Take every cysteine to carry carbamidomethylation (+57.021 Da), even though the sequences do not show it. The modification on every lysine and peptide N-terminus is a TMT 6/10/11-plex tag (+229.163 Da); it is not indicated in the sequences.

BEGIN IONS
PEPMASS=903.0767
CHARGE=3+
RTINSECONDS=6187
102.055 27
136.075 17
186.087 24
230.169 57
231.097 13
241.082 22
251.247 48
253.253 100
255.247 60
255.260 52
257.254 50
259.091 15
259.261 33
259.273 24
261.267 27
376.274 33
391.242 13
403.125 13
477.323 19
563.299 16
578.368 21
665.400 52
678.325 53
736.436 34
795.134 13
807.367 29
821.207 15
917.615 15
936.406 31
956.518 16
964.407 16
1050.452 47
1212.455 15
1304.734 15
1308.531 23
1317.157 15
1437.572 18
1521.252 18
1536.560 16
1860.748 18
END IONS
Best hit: FGEDEENEEEEGQGYASTTK, firm, 99%
Formula: C108[13C]8H173N25[15N]2O47; Calculated mass: 2706.2186 Da; Share of listed intensity explained: 43%; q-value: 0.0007; Source protein: DNA helicase (MGAL_10B081820, A0A8B6G8E2); Position in protein: 9-28; Organism: Mytilus galloprovincialis; Order not fixed by the main ion series: F1-E3, E11-Q13, G14-Y15
Assignments: y1 at 376.274; y2 at 477.323; y3 at 578.368; y4 at 665.400; y5 at 736.436; y7 at 956.518; b3 at 563.299; b4 at 678.325; b5 at 807.367; b6 at 936.406; b7 at 1050.452; b9 at 1308.531; b10 at 1437.572; imm E at 102.055; imm Y at 136.075; intact tag at 230.169

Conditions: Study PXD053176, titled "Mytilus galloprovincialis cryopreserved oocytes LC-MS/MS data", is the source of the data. Sample organism: Mytilus galloprovincialis. The sample: material: oocytes; multiplexed conditions: seawater control, DMSO 1.5 M, ethylene glycol 1.5 M, each cryoprotectant with flash freezing or monitored slow freezing; fraction: 1. The enzyme used for digestion was trypsin. The measurements were made on LTQ Orbitrap Elite.